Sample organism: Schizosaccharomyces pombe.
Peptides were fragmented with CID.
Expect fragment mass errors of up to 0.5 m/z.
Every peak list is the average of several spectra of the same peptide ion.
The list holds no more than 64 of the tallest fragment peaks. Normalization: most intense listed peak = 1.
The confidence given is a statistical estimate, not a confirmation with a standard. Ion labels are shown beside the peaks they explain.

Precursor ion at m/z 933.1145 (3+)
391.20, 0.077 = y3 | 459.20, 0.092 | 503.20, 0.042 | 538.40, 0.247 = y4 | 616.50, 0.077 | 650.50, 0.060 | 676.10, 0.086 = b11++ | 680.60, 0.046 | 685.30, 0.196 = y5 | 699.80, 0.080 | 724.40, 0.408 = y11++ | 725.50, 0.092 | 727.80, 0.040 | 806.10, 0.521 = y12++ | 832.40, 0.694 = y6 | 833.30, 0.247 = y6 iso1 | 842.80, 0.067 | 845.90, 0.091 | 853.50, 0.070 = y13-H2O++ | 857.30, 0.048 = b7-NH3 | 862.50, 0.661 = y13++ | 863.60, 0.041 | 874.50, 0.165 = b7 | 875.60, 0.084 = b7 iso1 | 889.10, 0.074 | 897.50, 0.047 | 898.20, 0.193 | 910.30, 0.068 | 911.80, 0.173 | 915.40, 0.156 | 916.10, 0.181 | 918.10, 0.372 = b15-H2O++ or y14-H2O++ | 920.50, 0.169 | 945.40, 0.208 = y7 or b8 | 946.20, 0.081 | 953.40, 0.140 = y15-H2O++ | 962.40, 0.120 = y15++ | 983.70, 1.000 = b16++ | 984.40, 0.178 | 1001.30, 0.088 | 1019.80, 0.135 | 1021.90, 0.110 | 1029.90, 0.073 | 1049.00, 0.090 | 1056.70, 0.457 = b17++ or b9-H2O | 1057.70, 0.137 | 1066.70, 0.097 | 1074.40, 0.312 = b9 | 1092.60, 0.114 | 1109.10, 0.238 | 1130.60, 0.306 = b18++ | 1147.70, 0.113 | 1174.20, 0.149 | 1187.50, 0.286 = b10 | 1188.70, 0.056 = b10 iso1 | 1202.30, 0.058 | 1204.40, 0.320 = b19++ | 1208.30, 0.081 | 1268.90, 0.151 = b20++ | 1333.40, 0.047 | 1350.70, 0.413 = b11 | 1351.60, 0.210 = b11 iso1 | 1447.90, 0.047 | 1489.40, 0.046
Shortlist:
1. LYQLNELAELYNC[+57.0215]NNIFFFESR 90%
Modified residues: carbamidomethylation on C13 | Molecular formula: C128H185N31O38S | Calculated monoisotopic mass: 2796.3218 Da | Share of listed intensity explained: 68% | Order not shown by the fragments: L1-L7, A8-E9, N12-I16, S21-R22